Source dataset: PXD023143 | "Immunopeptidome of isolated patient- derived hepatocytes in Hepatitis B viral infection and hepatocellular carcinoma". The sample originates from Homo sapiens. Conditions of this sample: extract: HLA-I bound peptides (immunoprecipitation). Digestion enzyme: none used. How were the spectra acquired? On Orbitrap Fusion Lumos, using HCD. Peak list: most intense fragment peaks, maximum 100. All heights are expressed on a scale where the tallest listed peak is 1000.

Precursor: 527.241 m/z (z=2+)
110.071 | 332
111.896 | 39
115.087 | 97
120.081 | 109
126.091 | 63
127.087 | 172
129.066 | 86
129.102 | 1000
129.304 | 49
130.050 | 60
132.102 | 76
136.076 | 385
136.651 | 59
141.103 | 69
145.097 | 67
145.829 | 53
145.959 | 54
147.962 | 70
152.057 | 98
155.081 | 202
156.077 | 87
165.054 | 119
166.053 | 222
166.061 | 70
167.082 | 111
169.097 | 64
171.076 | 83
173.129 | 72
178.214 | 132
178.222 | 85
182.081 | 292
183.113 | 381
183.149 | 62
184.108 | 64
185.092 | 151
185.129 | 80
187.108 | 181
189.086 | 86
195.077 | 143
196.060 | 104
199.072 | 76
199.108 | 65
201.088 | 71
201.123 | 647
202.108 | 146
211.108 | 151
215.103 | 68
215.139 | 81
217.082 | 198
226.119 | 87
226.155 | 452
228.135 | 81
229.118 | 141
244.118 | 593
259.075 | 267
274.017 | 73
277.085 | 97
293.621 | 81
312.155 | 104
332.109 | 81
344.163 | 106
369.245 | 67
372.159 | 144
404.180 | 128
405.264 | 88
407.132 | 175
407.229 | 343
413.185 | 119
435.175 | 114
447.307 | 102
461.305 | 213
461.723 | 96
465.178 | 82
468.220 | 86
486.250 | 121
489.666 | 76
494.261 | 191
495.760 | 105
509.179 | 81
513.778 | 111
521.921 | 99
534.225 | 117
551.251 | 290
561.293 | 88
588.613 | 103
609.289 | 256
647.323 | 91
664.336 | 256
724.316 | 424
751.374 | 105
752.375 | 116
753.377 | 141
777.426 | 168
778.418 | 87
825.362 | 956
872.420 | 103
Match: EVTDDSPKY
Reliability: 99%
Alternatives: nothing close
PTMs: none; Formula: C45H68N10O19; Matched intensity: 28%; Backbone bonds with an ion: 6 of 8; Protein: Alanine--tRNA ligase, cytoplasmic (AARS1, P49588); Protein's organism: Homo sapiens; Neutral mass: 1052.467 Da
Peak identities: 825.362 = y7; 201.123 = a2; 724.316 = y6; 136.076 = immonium Y; 407.229 = y3; 182.081 = y1; 609.289 = y5; 494.261 = y4; 211.108 = b2-H2O; 229.118 = b2; 404.180 = y7-H2O^2; 413.185 = y7^2; 312.155 = b3-H2O; 332.109 = TDD internal